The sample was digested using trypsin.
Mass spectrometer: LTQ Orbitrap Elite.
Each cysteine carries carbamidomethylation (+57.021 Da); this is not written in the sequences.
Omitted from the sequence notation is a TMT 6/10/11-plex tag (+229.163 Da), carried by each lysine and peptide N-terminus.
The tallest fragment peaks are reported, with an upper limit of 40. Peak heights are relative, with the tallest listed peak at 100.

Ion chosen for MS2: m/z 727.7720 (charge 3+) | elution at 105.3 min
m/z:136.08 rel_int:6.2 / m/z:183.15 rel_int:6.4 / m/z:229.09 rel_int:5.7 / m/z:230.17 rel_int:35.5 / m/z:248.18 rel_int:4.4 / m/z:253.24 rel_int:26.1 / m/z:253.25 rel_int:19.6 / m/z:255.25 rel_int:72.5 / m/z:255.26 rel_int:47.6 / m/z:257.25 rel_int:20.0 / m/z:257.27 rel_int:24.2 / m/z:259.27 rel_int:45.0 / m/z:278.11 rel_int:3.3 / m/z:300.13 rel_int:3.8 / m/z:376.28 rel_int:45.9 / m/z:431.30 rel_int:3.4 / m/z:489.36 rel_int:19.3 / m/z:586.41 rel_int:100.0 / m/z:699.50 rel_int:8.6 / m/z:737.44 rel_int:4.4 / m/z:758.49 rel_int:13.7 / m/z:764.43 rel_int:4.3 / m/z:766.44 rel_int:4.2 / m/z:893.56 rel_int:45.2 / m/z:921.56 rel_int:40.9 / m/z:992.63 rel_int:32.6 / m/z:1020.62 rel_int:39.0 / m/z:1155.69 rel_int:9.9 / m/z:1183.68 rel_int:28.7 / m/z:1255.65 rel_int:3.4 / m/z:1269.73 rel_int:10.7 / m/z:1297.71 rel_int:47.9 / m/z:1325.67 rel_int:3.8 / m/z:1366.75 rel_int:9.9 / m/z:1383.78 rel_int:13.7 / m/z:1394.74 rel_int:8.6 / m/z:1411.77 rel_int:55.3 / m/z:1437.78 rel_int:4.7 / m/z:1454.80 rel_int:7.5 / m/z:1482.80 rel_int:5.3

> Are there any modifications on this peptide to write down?
Negative.

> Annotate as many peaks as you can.
376.28 (y1), 489.36 (y2), 586.41 (y3), 699.50 (y4), 758.49 (b3), 921.56 (b4), 1020.62 (b5), 1183.68 (b6), 1411.77 (b8), 1482.80 (b9), 1394.74 (b8-NH3), 893.56 (a4), 992.63 (a5), 1155.69 (a6), 1383.78 (a8), 229.09 (int(NN)), 278.11 (int(NY)), 300.13 (int(NNA)), 136.08 (immonium Y), 230.17 (intact tag)

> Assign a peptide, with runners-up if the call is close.
- GKNYVYNNAIPIK	99%

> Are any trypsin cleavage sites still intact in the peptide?
Uncut after K2; total 1.